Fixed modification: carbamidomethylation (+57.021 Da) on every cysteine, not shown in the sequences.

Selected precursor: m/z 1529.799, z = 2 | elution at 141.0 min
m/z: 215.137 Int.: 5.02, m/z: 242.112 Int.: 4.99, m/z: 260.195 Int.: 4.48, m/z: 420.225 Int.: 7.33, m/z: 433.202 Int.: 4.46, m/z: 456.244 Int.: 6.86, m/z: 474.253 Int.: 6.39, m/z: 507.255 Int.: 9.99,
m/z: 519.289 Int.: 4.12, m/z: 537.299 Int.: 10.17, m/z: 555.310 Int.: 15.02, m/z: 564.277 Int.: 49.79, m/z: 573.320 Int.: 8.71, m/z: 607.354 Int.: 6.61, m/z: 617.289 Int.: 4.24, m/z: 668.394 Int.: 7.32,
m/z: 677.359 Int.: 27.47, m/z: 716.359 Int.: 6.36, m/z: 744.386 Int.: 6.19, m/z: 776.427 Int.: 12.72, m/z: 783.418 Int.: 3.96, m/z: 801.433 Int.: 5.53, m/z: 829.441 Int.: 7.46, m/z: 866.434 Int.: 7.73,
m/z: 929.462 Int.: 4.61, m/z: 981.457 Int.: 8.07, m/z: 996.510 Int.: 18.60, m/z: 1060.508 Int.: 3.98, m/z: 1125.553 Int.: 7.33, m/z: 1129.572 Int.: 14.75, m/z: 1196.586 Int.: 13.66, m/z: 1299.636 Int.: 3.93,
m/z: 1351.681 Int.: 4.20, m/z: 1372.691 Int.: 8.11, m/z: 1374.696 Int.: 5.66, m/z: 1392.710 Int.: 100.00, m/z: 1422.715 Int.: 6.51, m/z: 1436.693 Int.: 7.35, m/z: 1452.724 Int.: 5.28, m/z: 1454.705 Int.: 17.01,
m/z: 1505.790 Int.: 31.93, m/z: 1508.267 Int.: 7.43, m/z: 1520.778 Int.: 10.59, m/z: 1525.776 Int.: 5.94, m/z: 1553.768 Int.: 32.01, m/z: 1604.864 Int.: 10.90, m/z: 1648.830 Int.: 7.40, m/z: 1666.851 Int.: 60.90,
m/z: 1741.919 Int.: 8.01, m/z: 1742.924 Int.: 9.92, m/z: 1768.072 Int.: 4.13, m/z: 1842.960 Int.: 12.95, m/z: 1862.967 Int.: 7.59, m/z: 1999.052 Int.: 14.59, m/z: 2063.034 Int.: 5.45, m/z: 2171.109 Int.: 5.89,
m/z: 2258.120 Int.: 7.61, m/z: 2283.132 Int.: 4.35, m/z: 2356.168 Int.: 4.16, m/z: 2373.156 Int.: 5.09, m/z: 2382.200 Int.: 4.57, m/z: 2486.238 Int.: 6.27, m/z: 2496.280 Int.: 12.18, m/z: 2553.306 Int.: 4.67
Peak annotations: y13 = 1392.71; b17 = 1666.85; y5 = 564.28; b16 = 1553.77; y14 = 1505.79; y6 = 677.36; y9 = 996.51; b15 = 1454.71; b6-H2O = 555.31; y22++ = 1129.57; y19 = 1999.05; y11 = 1196.59; y17 = 1842.96; y7 = 776.43; y15 = 1604.86; precursor-H2O++ = 1520.78; y4 = 507.26; y16 iso1 = 1742.92; b6 = 573.32; y16 = 1741.92; y22 = 2258.12; b19 = 1862.97; b17-H2O = 1648.83; b15-H2O = 1436.69; y3 = 420.23; y10 = 1125.55; b7-H2O = 668.39; b5-H2O = 456.24; y28++ = 1422.72; b5 = 474.25; y24 = 2486.24; a16 = 1525.78; y21 = 2171.11; y13-H2O = 1374.70; b8 = 801.43; b21 = 2063.03; y23 = 2373.16; b2 = 215.14; b24 = 2382.20; y2 = 260.20; b23 = 2283.13; int. PVAEGY = 617.29; b11 = 1060.51; b8-H2O = 783.42; b14-H2O = 1299.64
Sequence: TLTGTVIDSGDGVTHVIPVAEGYVIGSCIK, 99%
Modifications: only the fixed ones
Molecular formula: C134H220N34O45S
Monoisotopic mass: 3057.5693 Da
Intensity explained: 84%
Bonds covered: 21 of 29
Residues the ladder does not order: T1-L2, T3-T5, G10-D11, G12-V13, P18-V19, G22-Y23, I29-K30

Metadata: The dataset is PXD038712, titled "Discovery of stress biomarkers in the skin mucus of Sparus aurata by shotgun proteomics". The sample was prepared from Sparus aurata. The proteins were cleaved with trypsin. Instrument = Q Exactive.